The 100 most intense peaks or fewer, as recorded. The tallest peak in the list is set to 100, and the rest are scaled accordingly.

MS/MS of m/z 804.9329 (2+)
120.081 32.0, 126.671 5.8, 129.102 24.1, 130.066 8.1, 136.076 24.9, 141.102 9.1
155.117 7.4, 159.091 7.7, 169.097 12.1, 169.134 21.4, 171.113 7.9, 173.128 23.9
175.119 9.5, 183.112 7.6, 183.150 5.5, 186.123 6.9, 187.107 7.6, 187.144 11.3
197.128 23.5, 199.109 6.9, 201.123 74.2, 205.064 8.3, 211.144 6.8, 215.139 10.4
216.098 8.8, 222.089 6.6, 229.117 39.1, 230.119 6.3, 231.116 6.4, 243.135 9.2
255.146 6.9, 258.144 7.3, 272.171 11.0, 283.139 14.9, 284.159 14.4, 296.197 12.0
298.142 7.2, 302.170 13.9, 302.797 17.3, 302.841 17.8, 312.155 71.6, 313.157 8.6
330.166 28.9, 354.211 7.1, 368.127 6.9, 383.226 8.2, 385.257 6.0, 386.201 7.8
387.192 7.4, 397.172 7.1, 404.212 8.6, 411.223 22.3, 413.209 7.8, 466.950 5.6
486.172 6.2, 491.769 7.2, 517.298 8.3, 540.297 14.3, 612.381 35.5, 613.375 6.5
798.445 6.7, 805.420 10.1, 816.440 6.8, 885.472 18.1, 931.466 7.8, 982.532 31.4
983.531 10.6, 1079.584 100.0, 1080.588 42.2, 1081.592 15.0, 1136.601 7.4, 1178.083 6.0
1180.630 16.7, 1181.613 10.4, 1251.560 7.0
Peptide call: DLTVTPPSADINLPR
Confidence: 99%
Modifications: none | Elemental formula: C70H117N19O24 | Calculated mass: 1607.8519 Da | Bonds covered: 11 of 14 | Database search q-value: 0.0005 | Observed mass: 1607.851 Da
Labelled peaks:
171.113 → internal TP-28
175.119 → y1
183.150 → internal LP-28
187.144 → internal LT-28
197.128 → internal LT-18
199.109 → internal TP
201.123 → a2
211.144 → internal LP
215.139 → internal LT
229.117 → b2
230.119 → b2 iso1
255.146 → y2-17
272.171 → y2
302.170 → a3
312.155 → b3-18
313.157 → b3-18 iso1
330.166 → b3
385.257 → y3
411.223 → b4-18
491.769 → y9(2+)
540.297 → y10(2+)
612.381 → y5
798.445 → y7
885.472 → y8
982.532 → y9
983.531 → y9 iso1
1079.584 → y10
1080.588 → y10 iso1
1081.592 → y10 iso2
1180.630 → y11

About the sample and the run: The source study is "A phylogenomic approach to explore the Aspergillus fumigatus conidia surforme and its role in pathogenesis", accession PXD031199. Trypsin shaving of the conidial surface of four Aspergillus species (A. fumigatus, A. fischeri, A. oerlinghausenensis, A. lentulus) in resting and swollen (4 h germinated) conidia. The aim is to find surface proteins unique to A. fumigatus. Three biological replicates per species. Sample conditions: material: conidial surface peptides (trypsin shaving); medium: potato dextrose agar. The proteins underwent trypsin digestion. Analysis was carried out on Q Exactive HF.